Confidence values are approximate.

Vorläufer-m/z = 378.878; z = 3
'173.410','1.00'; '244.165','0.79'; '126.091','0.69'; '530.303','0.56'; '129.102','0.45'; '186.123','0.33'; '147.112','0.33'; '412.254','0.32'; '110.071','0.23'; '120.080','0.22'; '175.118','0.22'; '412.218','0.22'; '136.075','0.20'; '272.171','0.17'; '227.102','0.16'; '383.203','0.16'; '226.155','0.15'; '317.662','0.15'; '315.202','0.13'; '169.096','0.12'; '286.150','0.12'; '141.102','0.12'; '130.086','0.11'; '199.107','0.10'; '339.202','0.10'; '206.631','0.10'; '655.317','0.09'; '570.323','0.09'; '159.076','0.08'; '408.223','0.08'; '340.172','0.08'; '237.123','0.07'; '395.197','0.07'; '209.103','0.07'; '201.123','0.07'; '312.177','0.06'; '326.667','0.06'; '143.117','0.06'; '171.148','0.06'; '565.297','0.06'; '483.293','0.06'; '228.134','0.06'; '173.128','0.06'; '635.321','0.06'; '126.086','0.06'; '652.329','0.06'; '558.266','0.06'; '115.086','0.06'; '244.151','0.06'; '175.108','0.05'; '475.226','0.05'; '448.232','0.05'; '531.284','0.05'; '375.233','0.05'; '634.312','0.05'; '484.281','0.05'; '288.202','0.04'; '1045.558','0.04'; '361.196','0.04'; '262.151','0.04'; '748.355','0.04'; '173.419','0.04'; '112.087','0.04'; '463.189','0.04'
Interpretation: (ac)-PEPAKSAPAPK [0.80] / PEPAK(ac)SAPAPK [0.15]
Precursor neutral mass: 1133.612 Da
Matched peaks (best match):
'173.410','1.00' none; '244.165','0.79' y2; '126.091','0.69' none; '530.303','0.56' none; '129.102','0.45' y1-H2O; '186.123','0.33' none; '147.112','0.33' y1; '412.254','0.32' y4; '110.071','0.23' none; '120.080','0.22' none; '175.118','0.22' none; '412.218','0.22' none; '136.075','0.20' none; '272.171','0.17' none; '227.102','0.16' none; '383.203','0.16' none; '226.155','0.15' y2-H2O; '317.662','0.15' b6-H2O(2+); '315.202','0.13' y3; '169.096','0.12' none; '286.150','0.12' none; '141.102','0.12' none; '130.086','0.11' y1-NH3; '199.107','0.10' none; '339.202','0.10' none; '206.631','0.10' y4(2+); '655.317','0.09' none; '570.323','0.09' y6; '159.076','0.08' none; '408.223','0.08' none; '340.172','0.08' none; '237.123','0.07' none; '395.197','0.07' none; '209.103','0.07' none; '201.123','0.07' none; '312.177','0.06' none; '326.667','0.06' b6(2+); '143.117','0.06' none; '171.148','0.06' none; '565.297','0.06' b5; '483.293','0.06' y5; '228.134','0.06' none; '173.128','0.06' none; '635.321','0.06' none; '126.086','0.06' none; '652.329','0.06' b6; '558.266','0.06' none; '115.086','0.06' none; '244.151','0.06' none; '175.108','0.05' none; '475.226','0.05' none; '448.232','0.05' none; '531.284','0.05' none; '375.233','0.05' none; '634.312','0.05' b6-H2O; '484.281','0.05' none; '288.202','0.04' none; '1045.558','0.04' none; '361.196','0.04' none; '262.151','0.04' none; '748.355','0.04' none; '173.419','0.04' none; '112.087','0.04' none; '463.189','0.04' none

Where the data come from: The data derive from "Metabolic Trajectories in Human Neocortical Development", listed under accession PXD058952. Material from Homo sapiens was analysed. The digest was prepared with trypsin. Note that the data were acquired on Orbitrap Fusion with HCD fragmentation.